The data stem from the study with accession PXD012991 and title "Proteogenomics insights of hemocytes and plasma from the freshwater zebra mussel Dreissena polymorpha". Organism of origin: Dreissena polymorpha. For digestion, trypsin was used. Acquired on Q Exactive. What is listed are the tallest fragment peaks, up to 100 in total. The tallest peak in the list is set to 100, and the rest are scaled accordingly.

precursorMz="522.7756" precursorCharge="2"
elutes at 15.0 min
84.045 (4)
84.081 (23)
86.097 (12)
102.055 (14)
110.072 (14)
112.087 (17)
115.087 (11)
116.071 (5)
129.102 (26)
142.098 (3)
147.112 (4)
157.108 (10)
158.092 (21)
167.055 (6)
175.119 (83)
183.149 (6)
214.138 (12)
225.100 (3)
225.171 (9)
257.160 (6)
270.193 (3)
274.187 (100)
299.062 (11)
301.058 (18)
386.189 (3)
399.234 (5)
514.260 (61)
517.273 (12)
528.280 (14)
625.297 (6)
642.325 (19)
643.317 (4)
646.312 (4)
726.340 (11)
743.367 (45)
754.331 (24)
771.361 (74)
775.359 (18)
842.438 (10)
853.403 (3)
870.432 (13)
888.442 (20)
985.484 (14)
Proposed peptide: RLEENEVR
Chance of being right: 0.99
Runners-up: none found
Molecular formula: C42H73N15O16 | Monoisotopic mass: 1043.5360 Da | Intensity explained: 77% | Bond coverage: 7 of 7 | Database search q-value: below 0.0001 | Observed mass: 1043.537 Da | Order taken from the database: none
Marked peaks: 274.19 (y2); 175.12 (y1); 771.36 (b6); 514.26 (p-NH3++); 743.37 (a6); 754.33 (b6-NH3); 158.09 (y1-NH3); 888.44 (y7); 642.33 (b5); 775.36 (y6); 112.09 (Imm-R-NH3); 102.06 (Imm-E); 528.28 (b4); 870.43 (b7); 86.10 (Imm-L/I); 517.27 (y4); 157.11 (y1-H2O); 842.44 (a7); 257.16 (y2-NH3); 625.30 (b5-NH3); 399.23 (b3); 84.05 (Imm-E-H2O); 646.31 (y5); 386.19 (b6++); 270.19 (b2); 853.40 (b7-NH3)